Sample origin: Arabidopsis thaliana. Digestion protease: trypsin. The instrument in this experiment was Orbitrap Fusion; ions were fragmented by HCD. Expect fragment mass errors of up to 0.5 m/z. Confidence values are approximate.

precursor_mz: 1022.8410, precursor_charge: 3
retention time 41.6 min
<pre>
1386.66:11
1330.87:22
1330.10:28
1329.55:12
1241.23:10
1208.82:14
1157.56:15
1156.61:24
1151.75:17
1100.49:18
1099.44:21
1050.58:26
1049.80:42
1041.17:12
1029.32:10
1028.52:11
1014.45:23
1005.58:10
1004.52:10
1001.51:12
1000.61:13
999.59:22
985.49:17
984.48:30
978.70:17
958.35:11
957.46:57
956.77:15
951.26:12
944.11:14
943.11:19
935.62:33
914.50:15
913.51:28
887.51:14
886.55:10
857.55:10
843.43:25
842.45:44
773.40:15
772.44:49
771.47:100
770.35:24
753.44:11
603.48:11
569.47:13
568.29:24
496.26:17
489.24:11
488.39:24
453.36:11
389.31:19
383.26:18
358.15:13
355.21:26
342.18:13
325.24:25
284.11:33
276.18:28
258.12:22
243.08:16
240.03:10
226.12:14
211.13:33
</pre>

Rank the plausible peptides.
{"VVPINQDSDTKPKEETEGDAAAPADVIEK": "99%"}

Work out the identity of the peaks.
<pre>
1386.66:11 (y14)
1330.87:22 (none)
1330.10:28 (y25^2)
1329.55:12 (none)
1241.23:10 (none)
1208.82:14 (y23^2)
1157.56:15 (y12 iso1)
1156.61:24 (y12)
1151.75:17 (none)
1100.49:18 (y11 iso1)
1099.44:21 (y11)
1050.58:26 (none)
1049.80:42 (y20^2)
1041.17:12 (y20-18^2)
1029.32:10 (none)
1028.52:11 (none)
1014.45:23 (none)
1005.58:10 (none)
1004.52:10 (none)
1001.51:12 (none)
1000.61:13 (none)
999.59:22 (y19^2)
985.49:17 (none)
984.48:30 (y10 or b18^2)
978.70:17 (none)
958.35:11 (none)
957.46:57 (none)
956.77:15 (none)
951.26:12 (none)
944.11:14 (none)
943.11:19 (none)
935.62:33 (y18^2)
914.50:15 (y9 iso1)
913.51:28 (y9)
887.51:14 (none)
886.55:10 (none)
857.55:10 (none)
843.43:25 (y8 iso1)
842.45:44 (y8)
773.40:15 (none)
772.44:49 (y7 iso1)
771.47:100 (y7)
770.35:24 (none)
753.44:11 (y7-18)
603.48:11 (y5)
569.47:13 (none)
568.29:24 (none)
496.26:17 (none)
489.24:11 (y4 iso1)
488.39:24 (y4)
453.36:11 (none)
389.31:19 (y3)
383.26:18 (none)
358.15:13 (none)
355.21:26 (none)
342.18:13 (none)
325.24:25 (none)
284.11:33 (none)
276.18:28 (y2)
258.12:22 (y2-18)
243.08:16 (none)
240.03:10 (none)
226.12:14 (none)
211.13:33 (none)
</pre>

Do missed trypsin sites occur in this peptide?
Uncut after K13; total 1.

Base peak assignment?
The ion y7 accounts for m/z 771.47: the last 7 residues (PADVIEK), charge 1+.

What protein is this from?
Neurofilament protein-like protein (At3g05900, F4J9K9), residues 377 to 405 (not unique: other genes encoding it, 2).

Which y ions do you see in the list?
y2, y3, y4, y5, y7, y8, y9, y11, y12, y14, y18, y19, y20, y23 and y25.